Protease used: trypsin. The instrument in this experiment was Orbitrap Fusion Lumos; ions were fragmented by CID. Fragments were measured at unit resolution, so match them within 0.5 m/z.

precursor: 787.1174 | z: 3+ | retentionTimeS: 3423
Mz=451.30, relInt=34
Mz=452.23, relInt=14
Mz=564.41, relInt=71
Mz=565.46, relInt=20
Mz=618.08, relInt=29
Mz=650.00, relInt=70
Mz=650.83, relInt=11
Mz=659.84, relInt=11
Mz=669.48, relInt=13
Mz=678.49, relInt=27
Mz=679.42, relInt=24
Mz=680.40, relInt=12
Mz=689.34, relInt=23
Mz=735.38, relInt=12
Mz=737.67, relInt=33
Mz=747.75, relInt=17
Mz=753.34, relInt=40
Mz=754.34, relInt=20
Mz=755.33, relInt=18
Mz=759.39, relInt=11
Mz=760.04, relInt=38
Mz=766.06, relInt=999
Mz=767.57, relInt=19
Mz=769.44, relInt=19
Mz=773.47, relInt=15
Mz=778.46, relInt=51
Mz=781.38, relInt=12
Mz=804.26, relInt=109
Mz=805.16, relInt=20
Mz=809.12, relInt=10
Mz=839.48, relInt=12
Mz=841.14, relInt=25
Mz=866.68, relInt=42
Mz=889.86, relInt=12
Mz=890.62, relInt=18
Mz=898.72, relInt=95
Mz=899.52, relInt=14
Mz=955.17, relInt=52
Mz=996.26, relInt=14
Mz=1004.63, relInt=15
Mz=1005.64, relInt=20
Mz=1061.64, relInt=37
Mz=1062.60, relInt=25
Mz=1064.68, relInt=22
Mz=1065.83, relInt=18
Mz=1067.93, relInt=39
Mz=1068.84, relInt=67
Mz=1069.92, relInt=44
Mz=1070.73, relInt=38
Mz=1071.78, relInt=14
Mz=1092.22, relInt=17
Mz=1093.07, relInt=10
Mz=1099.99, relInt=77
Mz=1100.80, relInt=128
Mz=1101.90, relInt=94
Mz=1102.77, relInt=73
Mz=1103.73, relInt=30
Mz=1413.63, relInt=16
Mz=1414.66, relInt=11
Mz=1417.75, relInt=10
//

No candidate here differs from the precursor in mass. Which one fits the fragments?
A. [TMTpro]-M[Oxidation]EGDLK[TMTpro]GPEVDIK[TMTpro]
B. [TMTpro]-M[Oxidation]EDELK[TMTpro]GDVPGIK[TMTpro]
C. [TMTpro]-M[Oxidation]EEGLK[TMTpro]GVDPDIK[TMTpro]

Answer: A, [TMTpro]-M[Oxidation]EGDLK[TMTpro]GPEVDIK[TMTpro].

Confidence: confident
Identified fragments:
- 451.30: y1
- 564.41: y2
- 778.46: y4
- 1004.63: y6
- 1061.64: y7
- 804.26: y9 2+
- 753.34: b4
- 650.00: b6 2+
- 678.49: b7 2+
- 841.14: b10 2+
- 898.72: b11 2+
- 565.46: y2 isotope
- 754.34: b4 isotope
- 1062.60: y7 isotope